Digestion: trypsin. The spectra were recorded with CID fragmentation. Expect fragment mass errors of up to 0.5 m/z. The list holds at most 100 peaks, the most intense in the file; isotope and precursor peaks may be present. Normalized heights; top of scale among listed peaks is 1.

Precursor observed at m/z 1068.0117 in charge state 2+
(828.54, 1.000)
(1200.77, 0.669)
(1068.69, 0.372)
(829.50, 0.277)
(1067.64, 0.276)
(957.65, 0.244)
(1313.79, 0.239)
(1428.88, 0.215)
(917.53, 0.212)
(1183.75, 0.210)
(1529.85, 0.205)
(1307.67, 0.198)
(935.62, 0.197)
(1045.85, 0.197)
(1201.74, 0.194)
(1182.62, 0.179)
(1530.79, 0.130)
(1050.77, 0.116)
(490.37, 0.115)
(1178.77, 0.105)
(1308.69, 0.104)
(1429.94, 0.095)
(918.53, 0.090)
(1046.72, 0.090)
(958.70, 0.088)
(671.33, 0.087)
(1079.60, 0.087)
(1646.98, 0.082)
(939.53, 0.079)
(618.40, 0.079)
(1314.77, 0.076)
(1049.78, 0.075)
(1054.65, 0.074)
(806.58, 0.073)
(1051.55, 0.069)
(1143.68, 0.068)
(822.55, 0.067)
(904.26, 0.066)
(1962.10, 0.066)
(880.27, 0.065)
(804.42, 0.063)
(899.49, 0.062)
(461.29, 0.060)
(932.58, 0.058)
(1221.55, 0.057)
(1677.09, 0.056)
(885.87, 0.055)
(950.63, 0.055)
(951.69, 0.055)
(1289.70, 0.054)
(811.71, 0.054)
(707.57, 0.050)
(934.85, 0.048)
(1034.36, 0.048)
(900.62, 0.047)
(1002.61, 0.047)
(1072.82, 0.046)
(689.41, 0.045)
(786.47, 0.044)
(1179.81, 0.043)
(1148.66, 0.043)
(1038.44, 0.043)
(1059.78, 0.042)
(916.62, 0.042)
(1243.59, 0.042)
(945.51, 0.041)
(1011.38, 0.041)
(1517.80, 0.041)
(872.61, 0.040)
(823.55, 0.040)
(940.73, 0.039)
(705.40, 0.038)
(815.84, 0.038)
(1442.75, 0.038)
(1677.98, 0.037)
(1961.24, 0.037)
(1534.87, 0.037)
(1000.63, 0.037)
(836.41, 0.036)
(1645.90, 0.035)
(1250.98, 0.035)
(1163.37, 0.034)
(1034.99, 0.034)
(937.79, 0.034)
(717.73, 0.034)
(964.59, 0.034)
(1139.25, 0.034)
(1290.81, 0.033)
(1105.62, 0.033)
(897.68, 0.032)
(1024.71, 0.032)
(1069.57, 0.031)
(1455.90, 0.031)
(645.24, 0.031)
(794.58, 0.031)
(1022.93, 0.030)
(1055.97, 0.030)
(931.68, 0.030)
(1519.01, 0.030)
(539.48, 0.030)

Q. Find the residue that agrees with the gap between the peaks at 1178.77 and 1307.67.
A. The observed gap, 128.90, agrees with the residue mass of glutamate (E), 129.04.

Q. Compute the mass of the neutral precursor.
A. 2134.009 Da; that is (m/z − 1.00728) times 2.

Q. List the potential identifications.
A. VETEFTDIQDEPLQDSLR
Posterior probability: 99%

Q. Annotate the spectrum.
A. {"828.54": "y7", "1200.77": "y10", "829.50": "y7 isotope", "957.65": "y8", "1313.79": "y11", "1428.88": "y12", "917.53": "b8-18", "1183.75": "y10-17", "1529.85": "y13", "1307.67": "b11", "935.62": "b8", "1201.74": "y10 isotope", "1182.62": "y10-18", "1530.79": "y13 isotope", "490.37": "y4", "1178.77": "b10", "1308.69": "b11 isotope", "1429.94": "y12 isotope", "918.53": "b8-18 isotope", "958.70": "y8 isotope", "939.53": "y8-18", "618.40": "y5", "1314.77": "y11 isotope", "1054.65": "y9-18", "822.55": "b7", "804.42": "b7-18", "1289.70": "b11-18", "707.57": "b6", "689.41": "b6-18", "1179.81": "b10 isotope", "1517.80": "b13", "823.55": "b7 isotope", "1645.90": "b14"}